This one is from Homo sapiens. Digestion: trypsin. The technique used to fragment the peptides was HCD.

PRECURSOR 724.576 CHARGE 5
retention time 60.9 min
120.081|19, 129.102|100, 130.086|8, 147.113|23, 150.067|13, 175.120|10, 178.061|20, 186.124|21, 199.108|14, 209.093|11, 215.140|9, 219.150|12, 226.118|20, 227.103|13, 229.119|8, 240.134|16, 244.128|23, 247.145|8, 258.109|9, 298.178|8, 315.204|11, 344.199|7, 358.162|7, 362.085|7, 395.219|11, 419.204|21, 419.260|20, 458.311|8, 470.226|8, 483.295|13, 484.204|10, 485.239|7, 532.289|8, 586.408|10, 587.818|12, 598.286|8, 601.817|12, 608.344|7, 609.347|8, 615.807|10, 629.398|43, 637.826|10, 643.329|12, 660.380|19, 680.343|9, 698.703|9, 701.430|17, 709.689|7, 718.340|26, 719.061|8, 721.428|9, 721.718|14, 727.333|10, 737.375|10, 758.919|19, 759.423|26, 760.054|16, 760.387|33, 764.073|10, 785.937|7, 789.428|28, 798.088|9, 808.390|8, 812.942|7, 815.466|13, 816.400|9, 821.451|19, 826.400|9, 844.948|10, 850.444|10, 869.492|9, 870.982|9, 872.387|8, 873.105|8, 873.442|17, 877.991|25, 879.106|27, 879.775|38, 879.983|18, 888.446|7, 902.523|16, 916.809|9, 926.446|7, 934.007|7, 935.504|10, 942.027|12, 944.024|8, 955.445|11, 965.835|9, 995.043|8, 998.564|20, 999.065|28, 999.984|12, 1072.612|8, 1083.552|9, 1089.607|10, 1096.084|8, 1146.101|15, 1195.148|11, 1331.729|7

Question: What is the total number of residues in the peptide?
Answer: The peptide has 31 residues.

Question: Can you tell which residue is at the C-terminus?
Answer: Lysine, written K.

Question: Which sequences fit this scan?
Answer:
1) KDPEQEVEKFVTSNTQELGKDKWLC[Carbamidomethyl]PLSGKK, 99%

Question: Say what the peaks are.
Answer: y(1)-H2O+ at 129.102; y(6)+ at 629.398; y(7)+ at 789.428; y(13)++ isotope at 759.423; b(2)+ at 244.128; y(1)+ at 147.113; y(4)+ at 419.260; b(2)-H2O+ at 226.118; y(13)++ at 758.919; immonium F at 120.081; y(15)++ at 879.983; y(8)+ at 902.523; y(14)++ at 815.466; PLSGK internal at 483.295; b(2)-NH3+ at 227.103; b(8)+ at 955.445; y(6)++ at 315.204; y(21)++ at 1195.148; y(7)++ at 395.219; PEQE internal at 484.204; y(20)+++ at 764.073; b(10)++ at 615.807; y(16)-NH3++ at 935.504; b(6)+ at 727.333; b(14)++ at 816.400; b(7)+ at 826.400; y(15)-H2O++ at 870.982; b(9)+ at 1083.552; y(1)-NH3+ at 130.086; b(5)+ at 598.286; b(7)-H2O+ at 808.390; y(16)++ at 944.024; PLS internal at 298.178; b(4)+ at 470.226; y(11)+ at 1331.729; EVE internal at 358.162

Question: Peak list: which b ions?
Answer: b2, b4, b5, b6, b7, b8, b9, b10 and b14.

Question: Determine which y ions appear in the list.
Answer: y1, y4, y6, y7, y8, y11, y13, y14, y15, y16, y20 and y21.

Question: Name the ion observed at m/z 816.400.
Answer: m/z 816.400: b(14)++, the first 14 residues (KDPEQEVEKFVTSN), charge 2+.

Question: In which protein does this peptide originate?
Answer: Serrate RNA effector molecule homolog (SRRT, Q9BXP5), residues 691 to 721.